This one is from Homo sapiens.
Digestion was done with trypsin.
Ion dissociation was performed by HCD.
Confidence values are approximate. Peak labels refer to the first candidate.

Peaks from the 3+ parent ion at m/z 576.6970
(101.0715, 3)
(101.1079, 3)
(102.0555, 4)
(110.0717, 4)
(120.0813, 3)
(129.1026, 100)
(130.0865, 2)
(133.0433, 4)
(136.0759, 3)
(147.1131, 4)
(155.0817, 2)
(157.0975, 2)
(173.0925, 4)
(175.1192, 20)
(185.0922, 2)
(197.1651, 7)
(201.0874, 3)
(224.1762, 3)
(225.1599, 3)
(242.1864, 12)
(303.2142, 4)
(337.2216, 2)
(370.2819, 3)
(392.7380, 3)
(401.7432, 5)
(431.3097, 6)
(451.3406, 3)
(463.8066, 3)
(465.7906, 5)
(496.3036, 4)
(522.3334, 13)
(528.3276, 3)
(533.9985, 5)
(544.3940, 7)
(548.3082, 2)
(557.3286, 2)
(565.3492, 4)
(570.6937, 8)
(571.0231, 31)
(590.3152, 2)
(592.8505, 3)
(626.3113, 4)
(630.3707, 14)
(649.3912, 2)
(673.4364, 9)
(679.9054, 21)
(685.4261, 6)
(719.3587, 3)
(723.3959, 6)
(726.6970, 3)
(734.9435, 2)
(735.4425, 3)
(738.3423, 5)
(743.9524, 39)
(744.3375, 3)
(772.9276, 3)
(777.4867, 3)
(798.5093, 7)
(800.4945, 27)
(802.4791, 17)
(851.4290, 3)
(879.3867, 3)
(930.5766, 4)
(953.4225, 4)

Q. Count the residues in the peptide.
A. It contains 14 residues.

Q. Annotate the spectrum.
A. 175.1192 y1; 303.2142 y2; 431.3097 y3; 544.3940 y4; 673.4364 y5; 337.2216 y5^2; 802.4791 y6; 401.7432 y6^2; 930.5766 y7; 465.7906 y7^2; 522.3334 y8^2; 630.3707 y10^2; 679.9054 y11^2; 743.9524 y12^2; 496.3036 y12^3; 800.4945 y13^2; 533.9985 y13^3; 242.1864 b2; 370.2819 b3; 685.4261 b6; 798.5093 b7; 463.8066 b8^2; 528.3276 b9^2; 592.8505 b10^2; 649.3912 b11^2; 777.4867 b13^2; 392.7380 y6-H2O^2; 734.9435 y12-H2O^2; 735.4425 y12-NH3^2; 224.1762 b2-H2O; 225.1599 b2-NH3; 451.3406 b4-H2O; 101.1079 a1; 570.6937 p-H2O^3; 571.0231 p-NH3^3; 102.0555 Imm-E

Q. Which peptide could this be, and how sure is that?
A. KLKVSELKEELKKR 99%